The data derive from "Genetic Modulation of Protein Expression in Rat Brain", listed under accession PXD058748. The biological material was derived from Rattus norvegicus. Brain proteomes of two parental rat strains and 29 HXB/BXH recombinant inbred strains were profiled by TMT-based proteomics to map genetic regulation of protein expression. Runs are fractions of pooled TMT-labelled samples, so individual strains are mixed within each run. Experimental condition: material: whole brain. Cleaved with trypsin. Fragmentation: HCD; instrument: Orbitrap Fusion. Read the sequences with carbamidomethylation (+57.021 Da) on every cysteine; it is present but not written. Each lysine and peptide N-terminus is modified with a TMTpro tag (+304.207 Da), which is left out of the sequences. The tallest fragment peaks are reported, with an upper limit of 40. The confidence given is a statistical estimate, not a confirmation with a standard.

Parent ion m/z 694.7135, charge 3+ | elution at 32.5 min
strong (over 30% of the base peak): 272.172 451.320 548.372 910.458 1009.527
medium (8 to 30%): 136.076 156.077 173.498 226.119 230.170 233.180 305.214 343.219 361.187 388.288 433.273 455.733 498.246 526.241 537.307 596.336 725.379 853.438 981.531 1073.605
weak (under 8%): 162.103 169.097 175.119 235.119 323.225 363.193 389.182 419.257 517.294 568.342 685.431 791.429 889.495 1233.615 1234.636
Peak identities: 136.076: imm. Y, 169.097: int PA, 226.119: int PAG, 235.119: int HP, 305.214: intact tag, 343.219: y3++, 389.182: int PAGY, 433.273: b1, 451.320: y1, 526.241: int PAGYH, 537.307: y7++, 548.372: y2, 568.342: a2, 596.336: b2, 685.431: y3, 725.379: b3, 853.438: b4, 910.458: b5, 981.531: a6, 1009.527: b6, 1073.605: y7, 1234.636: b9
Putative peptide: QYEQGVPAGYHPK
Confidence: secure
Modifications: only the fixed ones | Molecular formula: C83[13C]14H146N20[15N]4O26 | Calculated mass: 2081.1191 Da | Explained intensity: 70% | Protein: Isoform 2 of RanBP-type and C3HC4-type zinc finger-containing protein 1 (Rbck1, Q62921-2) | Organism: Rattus norvegicus | Precursor neutral mass: 2081.119 Da | Residues the ladder does not order: P7-G9